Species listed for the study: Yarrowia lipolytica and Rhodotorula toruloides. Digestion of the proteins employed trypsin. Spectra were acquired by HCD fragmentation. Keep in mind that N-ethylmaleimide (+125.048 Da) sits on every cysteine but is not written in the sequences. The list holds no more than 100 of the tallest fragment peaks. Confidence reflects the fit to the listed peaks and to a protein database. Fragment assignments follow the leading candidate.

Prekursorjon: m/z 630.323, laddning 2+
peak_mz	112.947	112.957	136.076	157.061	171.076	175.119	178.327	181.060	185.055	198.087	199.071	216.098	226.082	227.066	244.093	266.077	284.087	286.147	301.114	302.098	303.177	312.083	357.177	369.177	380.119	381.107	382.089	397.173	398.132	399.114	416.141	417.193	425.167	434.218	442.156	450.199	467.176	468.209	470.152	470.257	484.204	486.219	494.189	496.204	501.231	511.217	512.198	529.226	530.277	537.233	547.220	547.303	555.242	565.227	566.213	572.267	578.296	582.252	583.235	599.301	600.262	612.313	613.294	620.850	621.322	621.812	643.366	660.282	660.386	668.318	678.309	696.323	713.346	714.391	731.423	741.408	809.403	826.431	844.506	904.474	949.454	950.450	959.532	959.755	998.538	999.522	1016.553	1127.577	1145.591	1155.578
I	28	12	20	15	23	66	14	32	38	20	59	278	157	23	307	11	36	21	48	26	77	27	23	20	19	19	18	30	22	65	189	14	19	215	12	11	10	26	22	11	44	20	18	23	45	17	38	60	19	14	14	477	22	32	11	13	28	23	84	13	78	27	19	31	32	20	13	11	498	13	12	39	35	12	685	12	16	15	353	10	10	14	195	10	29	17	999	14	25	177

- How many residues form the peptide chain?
  Residue count: 11.

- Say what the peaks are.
    175.12 y1 +R
  303.18 y2 +Q
  434.22 y3 +M
  547.30 y4 +L
  660.39 y5 +I
  731.42 y6 +A
  844.51 y7 +L
  959.53 y8 +D
  1016.55 y9 +G
  1145.59 y10 +E
  244.09 b2 +NE
  301.11 b3 +G
  416.14 b4 +D
  529.23 b5 +L
  600.26 b6 +A
  713.35 b7 +I
  826.43 b8 +L
  286.15 y2-17
  417.19 y3-17
  530.28 y4-17
  714.39 y6-17
  998.54 y9-18
  999.52 y9-17
  1127.58 y10-18
  226.08 b2-18
  227.07 b2-17
  284.09 b3-17
  398.13 b4-18
  399.11 b4-17
  511.22 b5-18
  512.20 b5-17
  582.25 b6-18
  583.24 b6-17
  696.32 b7-17
  809.40 b8-17
  216.10 a2
  501.23 a5
  572.27 a6
  621.32 p-18(2+)
  621.81 p-17(2+)
  302.10 internal EGD
  357.18 internal GDLA

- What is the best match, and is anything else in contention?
  - NEGDLAILMQR (confidence 0.99)